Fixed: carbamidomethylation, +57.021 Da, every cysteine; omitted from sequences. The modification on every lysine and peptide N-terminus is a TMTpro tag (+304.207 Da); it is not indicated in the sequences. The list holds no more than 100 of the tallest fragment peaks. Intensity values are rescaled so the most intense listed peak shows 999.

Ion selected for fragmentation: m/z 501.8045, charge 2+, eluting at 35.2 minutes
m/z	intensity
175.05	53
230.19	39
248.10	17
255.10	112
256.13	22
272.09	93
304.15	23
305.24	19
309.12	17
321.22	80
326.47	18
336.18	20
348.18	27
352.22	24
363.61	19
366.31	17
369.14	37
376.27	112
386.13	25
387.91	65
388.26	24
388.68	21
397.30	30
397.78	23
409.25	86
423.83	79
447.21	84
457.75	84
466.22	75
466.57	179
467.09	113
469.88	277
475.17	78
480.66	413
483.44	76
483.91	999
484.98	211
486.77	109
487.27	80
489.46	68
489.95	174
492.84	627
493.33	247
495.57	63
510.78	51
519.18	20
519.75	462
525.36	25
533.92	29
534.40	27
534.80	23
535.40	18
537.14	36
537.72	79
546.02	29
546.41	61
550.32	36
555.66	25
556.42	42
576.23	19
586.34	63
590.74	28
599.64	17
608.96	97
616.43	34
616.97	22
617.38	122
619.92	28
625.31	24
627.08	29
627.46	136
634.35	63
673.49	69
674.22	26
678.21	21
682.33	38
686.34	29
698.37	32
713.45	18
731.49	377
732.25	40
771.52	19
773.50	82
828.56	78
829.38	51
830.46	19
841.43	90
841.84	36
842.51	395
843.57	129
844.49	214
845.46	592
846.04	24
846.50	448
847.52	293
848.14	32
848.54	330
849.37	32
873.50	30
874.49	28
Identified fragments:
m/z 175.05: y1+ +R
m/z 272.09: y2+ +P
m/z 386.13: y3+ +N
m/z 556.42: y5+ +VA
m/z 627.46: y6+ +A
m/z 376.27: b1+ +A
m/z 447.21: b2+ +A
m/z 546.41: b3+ +V
m/z 617.38: b4+ +A
m/z 731.49: b5+ +N
m/z 828.56: b6+ +P
m/z 255.10: y2-NH3+
m/z 713.45: b5-H2O+
m/z 348.18: a1+
m/z 492.84: parent-H2O++
m/z 829.38: b6+ iso1
Peptide matches:
1. AAVANPR	99%
PTMs: only the fixed ones
Elemental formula: C37[13C]7H76N12[15N]2O12
Theoretical neutral mass: 1001.5943 Da
Mass error: +0.2 ppm
Organism: Streptomyces formicae
Precursor neutral mass: 1001.594 Da
Residues the ladder does not order: none

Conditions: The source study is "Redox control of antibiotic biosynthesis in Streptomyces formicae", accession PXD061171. The material is from Streptomyces formicae. Recorded for this sample: material: whole-cell biomass; medium: SFM agar; time: 5 days growth. Peptides were generated by digestion with trypsin. Acquisition details: instrument Orbitrap Eclipse, fragmentation CID. Fragment m/z values are accurate only to about 0.5.